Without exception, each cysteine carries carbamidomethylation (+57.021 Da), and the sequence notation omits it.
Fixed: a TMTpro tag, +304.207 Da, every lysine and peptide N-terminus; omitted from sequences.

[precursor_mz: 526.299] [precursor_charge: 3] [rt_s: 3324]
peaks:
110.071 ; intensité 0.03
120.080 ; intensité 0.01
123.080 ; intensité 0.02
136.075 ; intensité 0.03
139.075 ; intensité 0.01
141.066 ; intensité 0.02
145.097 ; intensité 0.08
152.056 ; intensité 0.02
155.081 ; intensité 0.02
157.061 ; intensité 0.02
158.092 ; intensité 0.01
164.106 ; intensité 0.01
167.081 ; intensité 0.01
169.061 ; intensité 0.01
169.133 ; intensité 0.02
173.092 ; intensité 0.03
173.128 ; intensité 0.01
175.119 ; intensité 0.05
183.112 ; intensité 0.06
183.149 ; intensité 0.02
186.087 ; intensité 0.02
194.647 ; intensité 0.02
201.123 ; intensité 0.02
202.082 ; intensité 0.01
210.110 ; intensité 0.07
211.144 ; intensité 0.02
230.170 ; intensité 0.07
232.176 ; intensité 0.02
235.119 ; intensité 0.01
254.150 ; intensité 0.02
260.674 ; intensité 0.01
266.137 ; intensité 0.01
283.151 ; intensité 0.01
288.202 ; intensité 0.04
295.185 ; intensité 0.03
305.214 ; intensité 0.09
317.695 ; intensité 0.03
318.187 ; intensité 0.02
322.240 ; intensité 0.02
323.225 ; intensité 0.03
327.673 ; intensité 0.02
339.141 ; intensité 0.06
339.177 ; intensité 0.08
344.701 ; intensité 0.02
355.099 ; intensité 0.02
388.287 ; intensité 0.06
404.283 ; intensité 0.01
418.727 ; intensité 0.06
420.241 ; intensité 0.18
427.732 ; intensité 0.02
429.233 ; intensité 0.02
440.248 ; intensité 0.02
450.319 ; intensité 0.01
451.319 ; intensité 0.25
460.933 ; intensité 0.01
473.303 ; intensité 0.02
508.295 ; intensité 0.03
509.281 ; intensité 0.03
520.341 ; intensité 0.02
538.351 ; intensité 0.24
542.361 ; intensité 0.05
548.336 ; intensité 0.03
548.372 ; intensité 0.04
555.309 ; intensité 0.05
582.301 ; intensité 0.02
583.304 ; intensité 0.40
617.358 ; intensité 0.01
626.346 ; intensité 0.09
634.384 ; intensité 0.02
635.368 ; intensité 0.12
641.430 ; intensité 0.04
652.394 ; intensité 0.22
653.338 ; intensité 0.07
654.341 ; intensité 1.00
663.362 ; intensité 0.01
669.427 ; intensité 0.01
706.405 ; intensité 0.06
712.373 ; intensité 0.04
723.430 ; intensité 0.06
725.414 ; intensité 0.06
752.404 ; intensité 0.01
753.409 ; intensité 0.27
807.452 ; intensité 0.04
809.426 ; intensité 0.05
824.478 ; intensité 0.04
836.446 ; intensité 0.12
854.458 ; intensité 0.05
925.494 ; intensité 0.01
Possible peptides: {"ALSFSDGGSK": "90%"}
Molecular formula: C57[13C]14H115N13[15N]4O22 | Monoisotopic mass: 1575.8754 Da | Matched intensity: 27% | Cleavages seen: 4 of 9 | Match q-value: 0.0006 | Protein match: Leucine zipper putative tumor suppressor 1 (Lzts1, P60853) | Protein positions: 229-238 | Organism: Mus musculus | Precursor neutral mass: 1575.875 Da | Residues the ladder does not order: A1-F4, S5-D6
Peak assignments: 451.319 y1; 538.351 y2; 652.394 y4; 854.458 y6; 427.732 y6++; 723.430 b4; 925.494 b6; 520.341 y2-H2O; 260.674 y2-H2O++; 634.384 y4-H2O; 635.368 y4-NH3; 317.695 y4-H2O++; 318.187 y4-NH3++; 836.446 y6-H2O; 418.727 y6-H2O++; 548.372 a3; 202.082 GGS internal; 120.080 immonium F; 305.214 whole tag

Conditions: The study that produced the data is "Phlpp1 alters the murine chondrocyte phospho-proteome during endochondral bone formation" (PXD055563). Species: Mus musculus. Conditions of this sample: material: chondrocytes; extract: phosphopeptide enriched (Fe-NTA); fraction: 03. Cleavage enzyme: trypsin. Spectra from Orbitrap Fusion Lumos.